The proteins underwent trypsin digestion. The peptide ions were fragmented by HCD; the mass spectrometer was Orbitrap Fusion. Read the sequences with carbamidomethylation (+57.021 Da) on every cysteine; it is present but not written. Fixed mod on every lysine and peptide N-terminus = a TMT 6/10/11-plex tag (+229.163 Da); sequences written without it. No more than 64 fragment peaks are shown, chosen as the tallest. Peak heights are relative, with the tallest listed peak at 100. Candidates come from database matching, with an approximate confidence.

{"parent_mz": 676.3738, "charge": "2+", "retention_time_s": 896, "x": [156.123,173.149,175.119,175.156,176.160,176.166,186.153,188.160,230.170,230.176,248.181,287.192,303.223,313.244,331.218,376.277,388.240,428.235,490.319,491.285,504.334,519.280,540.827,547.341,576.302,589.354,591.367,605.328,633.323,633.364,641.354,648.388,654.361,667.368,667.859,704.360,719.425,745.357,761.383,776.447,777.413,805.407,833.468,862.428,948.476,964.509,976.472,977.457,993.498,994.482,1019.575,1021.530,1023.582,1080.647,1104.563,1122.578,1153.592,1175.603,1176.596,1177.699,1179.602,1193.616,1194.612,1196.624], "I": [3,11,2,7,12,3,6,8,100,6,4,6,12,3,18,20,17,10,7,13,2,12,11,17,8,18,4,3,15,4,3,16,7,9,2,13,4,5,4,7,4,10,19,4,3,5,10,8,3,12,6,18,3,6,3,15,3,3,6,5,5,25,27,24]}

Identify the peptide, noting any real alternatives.
TGMGGATGNK
Reliability: very high, 99%
Competing matches: n/a

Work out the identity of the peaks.
376.277 -> y1, 490.319 -> y2, 547.341 -> y3, 648.388 -> y4, 719.425 -> y5, 776.447 -> y6, 833.468 -> y7, 964.509 -> y8, 1021.530 -> y9, 331.218 -> b1, 388.240 -> b2, 519.280 -> b3, 576.302 -> b4, 633.323 -> b5, 704.360 -> b6, 805.407 -> b7, 862.428 -> b8, 976.472 -> b9, 303.223 -> a1, 491.285 -> a3, 605.328 -> a5, 777.413 -> a7, 948.476 -> a9, 667.368 -> parent-H2O++, 667.859 -> parent-NH3++, 230.170 -> tag ion

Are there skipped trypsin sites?
None.

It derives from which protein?
Synaptojanin-1 (Synj1, Q62910), residues 660 to 669.

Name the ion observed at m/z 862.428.
m/z 862.428, ion b8, the first 8 residues (TGMGGATG), charge 1+.